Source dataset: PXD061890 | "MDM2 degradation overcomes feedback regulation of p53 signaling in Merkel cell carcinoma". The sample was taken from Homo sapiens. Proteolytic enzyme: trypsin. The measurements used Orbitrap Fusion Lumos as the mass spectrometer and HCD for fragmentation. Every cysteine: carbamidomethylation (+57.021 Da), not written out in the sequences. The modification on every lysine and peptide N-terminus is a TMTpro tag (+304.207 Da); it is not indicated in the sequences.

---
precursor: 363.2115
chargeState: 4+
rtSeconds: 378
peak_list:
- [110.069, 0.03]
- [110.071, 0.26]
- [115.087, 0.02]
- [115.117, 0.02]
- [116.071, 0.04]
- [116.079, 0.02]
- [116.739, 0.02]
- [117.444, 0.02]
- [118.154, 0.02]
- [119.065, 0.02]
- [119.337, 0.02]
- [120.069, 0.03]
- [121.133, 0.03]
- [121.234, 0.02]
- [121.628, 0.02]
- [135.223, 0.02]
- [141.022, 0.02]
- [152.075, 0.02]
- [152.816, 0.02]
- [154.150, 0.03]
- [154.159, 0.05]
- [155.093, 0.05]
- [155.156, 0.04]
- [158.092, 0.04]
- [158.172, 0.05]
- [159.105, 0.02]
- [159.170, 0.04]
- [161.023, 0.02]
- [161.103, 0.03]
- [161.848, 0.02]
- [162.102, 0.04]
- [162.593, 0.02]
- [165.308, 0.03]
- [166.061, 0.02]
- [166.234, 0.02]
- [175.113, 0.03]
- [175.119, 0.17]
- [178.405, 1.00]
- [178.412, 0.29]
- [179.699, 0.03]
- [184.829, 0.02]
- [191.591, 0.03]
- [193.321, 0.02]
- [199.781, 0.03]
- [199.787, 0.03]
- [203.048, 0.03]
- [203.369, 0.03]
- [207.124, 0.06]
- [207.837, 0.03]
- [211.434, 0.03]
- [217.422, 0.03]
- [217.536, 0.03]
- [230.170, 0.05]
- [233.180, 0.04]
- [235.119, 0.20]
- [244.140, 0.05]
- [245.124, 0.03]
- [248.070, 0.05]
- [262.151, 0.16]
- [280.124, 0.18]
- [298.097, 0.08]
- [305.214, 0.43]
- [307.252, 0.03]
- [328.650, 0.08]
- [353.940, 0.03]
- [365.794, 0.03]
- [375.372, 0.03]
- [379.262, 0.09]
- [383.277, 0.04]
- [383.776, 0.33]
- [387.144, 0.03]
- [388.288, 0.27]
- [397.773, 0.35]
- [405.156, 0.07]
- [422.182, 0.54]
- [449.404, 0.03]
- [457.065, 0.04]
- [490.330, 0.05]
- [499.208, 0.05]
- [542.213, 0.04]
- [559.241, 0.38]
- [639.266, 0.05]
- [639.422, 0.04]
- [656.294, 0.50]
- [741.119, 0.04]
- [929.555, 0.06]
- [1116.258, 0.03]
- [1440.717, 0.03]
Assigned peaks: 110.071 [immonium H], 158.092 [y1-NH3], 175.119 [y1], 244.140 [y2-H2O], 245.124 [y2-NH3], 262.151 [y2], 280.124 [y4++], 305.214 [cleaved tag], 328.650 [y5++], 397.773 [b2++], 405.156 [y3-NH3], 422.182 [y3], 542.213 [y4-NH3], 559.241 [y4], 639.266 [y5-NH3], 656.294 [y5]
Interpretation: GKPHCSR
How sure: 99%
Not ruled out: nothing close
Modifications: only the fixed ones | Formula: C49[13C]14H106N16[15N]4O16S | Theoretical neutral mass: 1448.8167 Da | Precursor error: +0.1 ppm | Share of listed intensity explained: 44% | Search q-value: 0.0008 | Species: Homo sapiens | Order not fixed by the main ion series: G1-K2